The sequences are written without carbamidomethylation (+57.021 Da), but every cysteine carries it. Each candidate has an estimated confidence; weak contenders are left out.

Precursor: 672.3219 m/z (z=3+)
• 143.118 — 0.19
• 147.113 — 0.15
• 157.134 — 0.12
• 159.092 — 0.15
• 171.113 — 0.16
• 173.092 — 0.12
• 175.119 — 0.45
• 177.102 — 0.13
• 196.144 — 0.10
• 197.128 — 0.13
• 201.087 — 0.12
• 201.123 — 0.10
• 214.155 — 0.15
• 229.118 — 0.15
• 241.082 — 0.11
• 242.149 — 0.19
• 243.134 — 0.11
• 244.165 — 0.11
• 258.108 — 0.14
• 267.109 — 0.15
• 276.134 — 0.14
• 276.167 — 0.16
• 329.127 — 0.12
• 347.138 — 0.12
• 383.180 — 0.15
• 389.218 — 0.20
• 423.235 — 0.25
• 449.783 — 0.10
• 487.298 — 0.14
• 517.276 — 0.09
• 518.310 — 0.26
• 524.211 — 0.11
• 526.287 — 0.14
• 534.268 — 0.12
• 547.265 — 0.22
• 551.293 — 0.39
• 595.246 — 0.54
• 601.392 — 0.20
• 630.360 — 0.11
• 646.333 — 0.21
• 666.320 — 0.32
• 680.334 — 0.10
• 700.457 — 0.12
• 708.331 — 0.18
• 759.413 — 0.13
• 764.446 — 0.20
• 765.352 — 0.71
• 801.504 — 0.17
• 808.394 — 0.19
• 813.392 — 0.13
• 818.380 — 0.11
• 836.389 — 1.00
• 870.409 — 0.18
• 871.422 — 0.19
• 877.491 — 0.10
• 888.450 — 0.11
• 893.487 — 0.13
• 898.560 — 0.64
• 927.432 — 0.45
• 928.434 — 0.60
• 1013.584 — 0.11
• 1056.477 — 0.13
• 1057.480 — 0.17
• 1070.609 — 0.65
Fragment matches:
175.12	y1
276.17	y2
423.24	y3
551.29	y4
666.32	y5
813.39	y6
870.41	y7
927.43	y8
1056.48	y9
242.15	b2
389.22	b3
517.28	b4
630.36	b5
888.45	b7
534.27	y4-NH3
871.42	b7-NH3
214.16	a2
258.11	int. AEG
Possible identities:
- QLFQLEEAEGGFDQFTR - very strong
Modified residues: none; Chemical formula: C90H131N23O30; Backbone bonds with an ion: 14 of 16; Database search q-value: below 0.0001; Protein: 1,4-alpha-glucan branching enzyme (gbe1b, A0A8C4IFP1); Position in protein: 41-57; Taxon: Dicentrarchus labrax; Neutral mass: 2013.944 Da

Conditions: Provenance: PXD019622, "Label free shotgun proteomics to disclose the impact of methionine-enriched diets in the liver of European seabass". Material from Dicentrarchus labrax was analysed. Recorded for this sample: material: liver; time: 85 days of feeding. enzyme=trypsin. The mass spectrometer was Q Exactive.